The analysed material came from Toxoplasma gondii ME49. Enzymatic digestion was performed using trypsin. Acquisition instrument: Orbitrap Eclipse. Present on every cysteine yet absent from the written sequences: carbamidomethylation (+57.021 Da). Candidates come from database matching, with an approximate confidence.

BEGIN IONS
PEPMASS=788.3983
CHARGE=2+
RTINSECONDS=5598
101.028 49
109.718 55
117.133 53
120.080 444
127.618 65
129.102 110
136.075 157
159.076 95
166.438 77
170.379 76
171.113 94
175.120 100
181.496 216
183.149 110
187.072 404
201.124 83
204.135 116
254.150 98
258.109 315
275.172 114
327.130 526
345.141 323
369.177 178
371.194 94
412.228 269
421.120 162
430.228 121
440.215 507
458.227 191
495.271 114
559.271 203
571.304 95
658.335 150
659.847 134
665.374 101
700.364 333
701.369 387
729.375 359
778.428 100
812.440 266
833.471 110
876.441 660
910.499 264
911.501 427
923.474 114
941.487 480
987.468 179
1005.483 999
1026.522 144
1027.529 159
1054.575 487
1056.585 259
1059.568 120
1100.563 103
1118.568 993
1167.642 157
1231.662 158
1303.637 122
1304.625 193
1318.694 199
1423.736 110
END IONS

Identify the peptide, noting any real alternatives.
DAASLIEFAVM(ox)HAGK (confident)

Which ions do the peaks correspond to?
120.080 -> imm(F), 129.102 -> y(1)-H2O, 159.076 -> a(2), 171.113 -> internal AV, 187.072 -> b(2), 201.124 -> internal SL, 204.135 -> y(2), 258.109 -> b(3), 275.172 -> y(3), 327.130 -> b(4)-H2O, 345.141 -> b(4), 412.228 -> y(4), 430.228 -> a(5), 440.215 -> b(5)-H2O, 458.227 -> b(5), 495.271 -> y(5)-CH4SO, 559.271 -> y(5), 658.335 -> y(6), 659.847 -> y(12)^2, 665.374 -> y(7)-CH4SO, 729.375 -> y(7), 812.440 -> y(8)-CH4SO, 876.441 -> y(8), 941.487 -> y(9)-CH4SO, 987.468 -> y(9)-H2O, 1005.483 -> y(9), 1054.575 -> y(10)-CH4SO, 1100.563 -> y(10)-H2O, 1118.568 -> y(10), 1231.662 -> y(11), 1318.694 -> y(12)